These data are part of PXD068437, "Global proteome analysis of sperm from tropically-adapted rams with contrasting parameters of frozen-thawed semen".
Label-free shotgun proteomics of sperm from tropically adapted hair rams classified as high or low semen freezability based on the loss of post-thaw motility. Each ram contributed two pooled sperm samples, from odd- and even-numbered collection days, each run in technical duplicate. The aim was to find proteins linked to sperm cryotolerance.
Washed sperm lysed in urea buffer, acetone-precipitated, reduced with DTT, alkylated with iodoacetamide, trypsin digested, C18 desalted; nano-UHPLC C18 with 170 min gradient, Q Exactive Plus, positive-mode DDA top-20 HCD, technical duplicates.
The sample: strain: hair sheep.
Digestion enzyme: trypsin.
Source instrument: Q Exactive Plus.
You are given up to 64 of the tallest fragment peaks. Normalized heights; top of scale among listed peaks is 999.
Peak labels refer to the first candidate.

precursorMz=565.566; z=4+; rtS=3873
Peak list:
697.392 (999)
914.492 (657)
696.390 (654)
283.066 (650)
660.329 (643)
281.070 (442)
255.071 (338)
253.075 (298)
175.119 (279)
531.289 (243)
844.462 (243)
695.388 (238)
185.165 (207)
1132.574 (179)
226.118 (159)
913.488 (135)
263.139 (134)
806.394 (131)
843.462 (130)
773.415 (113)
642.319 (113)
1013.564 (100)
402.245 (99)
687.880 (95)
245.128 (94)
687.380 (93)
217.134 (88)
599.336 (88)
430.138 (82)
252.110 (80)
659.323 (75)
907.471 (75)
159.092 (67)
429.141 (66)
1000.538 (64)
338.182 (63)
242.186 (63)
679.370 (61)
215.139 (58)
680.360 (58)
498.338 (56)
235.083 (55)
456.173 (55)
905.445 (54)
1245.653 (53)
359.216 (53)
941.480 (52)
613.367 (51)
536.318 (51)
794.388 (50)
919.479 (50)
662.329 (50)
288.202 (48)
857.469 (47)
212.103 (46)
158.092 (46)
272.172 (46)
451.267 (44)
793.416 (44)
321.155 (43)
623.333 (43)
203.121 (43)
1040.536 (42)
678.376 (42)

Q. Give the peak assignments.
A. y1 at 175.119, y2 at 288.202, y3 at 402.245, y4 at 531.289, y5 at 660.329, y6 at 773.415, y8 at 1000.538, b2 at 242.186, b12^2+ at 687.380, y1-NH3 at 158.092, y5-H2O at 642.319, b12-H2O^2+ at 678.376, b12^2+ M+1 at 687.880

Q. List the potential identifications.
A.
#1 LKPQLSLNDHLNILEENIR	99%

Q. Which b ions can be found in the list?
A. b2 and b12.

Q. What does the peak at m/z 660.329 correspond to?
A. m/z 660.329 is identified as y5, representing the last 5 residues (EENIR), charge 1+.

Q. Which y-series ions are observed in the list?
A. y1, y2, y3, y4, y5, y6 and y8.